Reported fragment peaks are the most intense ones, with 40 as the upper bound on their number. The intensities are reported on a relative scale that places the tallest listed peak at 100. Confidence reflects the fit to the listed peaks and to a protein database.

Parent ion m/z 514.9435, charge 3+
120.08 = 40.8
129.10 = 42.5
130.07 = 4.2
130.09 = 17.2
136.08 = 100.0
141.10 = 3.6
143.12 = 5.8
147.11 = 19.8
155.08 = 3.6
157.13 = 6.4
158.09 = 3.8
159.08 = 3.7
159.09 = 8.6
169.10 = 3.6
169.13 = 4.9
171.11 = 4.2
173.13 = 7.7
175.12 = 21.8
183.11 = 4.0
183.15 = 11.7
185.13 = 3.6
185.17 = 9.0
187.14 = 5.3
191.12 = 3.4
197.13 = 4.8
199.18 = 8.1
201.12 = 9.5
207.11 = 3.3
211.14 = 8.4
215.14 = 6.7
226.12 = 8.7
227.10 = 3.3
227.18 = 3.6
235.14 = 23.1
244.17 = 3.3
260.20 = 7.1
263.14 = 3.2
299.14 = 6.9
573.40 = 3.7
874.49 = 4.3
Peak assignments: y1-H2O (129.10) | y1-NH3 (130.09) | Y immonium (136.08) | y1 (147.11) | internal-LS-CO (173.13) | internal-LS-H2O (183.11) | y3++ (187.14) | internal-LI-CO (199.18) | internal-LS (201.12) | internal-LI (227.18) | a2 (235.14) | y2 (260.20) | b2 (263.14) | y5 (573.40) | y8 (874.49)
Assignment: VYYDKDADLSLIK (probable)
Modified residues: none
Chemical formula: C71H111N15O23
Monoisotopic mass: 1541.7977 Da
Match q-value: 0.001
Precursor neutral mass: 1541.809 Da
Order not fixed by the main ion series: V1-Y2, Y3-K5, D6-D8, L9-S10

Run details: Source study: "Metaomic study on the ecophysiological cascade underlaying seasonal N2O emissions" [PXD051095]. Conditions of this sample: organism: wastewater treatment plant microbial community; extract: total protein, tryptic peptides. The protease here was trypsin. MS instrument: Q Exactive Plus | fragmentation: HCD.